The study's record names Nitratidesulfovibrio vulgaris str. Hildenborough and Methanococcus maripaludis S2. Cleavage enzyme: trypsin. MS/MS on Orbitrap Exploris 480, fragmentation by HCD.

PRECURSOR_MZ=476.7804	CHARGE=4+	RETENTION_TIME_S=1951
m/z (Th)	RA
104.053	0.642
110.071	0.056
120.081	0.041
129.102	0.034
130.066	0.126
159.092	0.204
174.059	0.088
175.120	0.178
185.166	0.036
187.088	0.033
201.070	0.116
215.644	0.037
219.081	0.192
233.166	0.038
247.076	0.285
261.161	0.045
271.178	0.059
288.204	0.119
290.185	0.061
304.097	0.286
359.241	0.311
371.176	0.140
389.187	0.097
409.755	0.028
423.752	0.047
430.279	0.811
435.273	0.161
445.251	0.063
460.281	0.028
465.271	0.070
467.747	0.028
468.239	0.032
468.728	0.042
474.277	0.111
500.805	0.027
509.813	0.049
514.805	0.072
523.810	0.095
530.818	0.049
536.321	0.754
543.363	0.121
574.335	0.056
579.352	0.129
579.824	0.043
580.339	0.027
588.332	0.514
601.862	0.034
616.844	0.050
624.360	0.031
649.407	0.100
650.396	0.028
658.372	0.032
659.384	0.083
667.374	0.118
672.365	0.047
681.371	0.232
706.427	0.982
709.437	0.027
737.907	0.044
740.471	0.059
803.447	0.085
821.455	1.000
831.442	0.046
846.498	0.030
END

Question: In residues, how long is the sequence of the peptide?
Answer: Residue count: 16.

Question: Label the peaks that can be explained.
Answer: y1 175.120 | y2 288.204 | y3 359.241 | y4 430.279 | y4²⁺ 215.644 | y5 543.363 | b6 709.437 | b7 846.498 | b7²⁺ 423.752 | b8²⁺ 474.277 | b9²⁺ 523.810 | b10²⁺ 588.332 | b11²⁺ 681.371 | y2-NH3 271.178 | b8-H2O²⁺ 465.271 | b9-H2O²⁺ 514.805 | b10-NH3²⁺ 579.824 | b11-H2O²⁺ 672.365 | Imm-H 110.071 | Imm-W 159.092

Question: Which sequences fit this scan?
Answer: DKRPVLHTVEWLAALR
Match confidence: confident
Runners-up: none found
Likely co-fragmented peptide: MDGLTFLR (2+, m/z 476.75): b2 247.076 | b3 304.097 | y3 435.273 | y4 536.321 | y5 649.407 | y6 706.427 | y7 821.455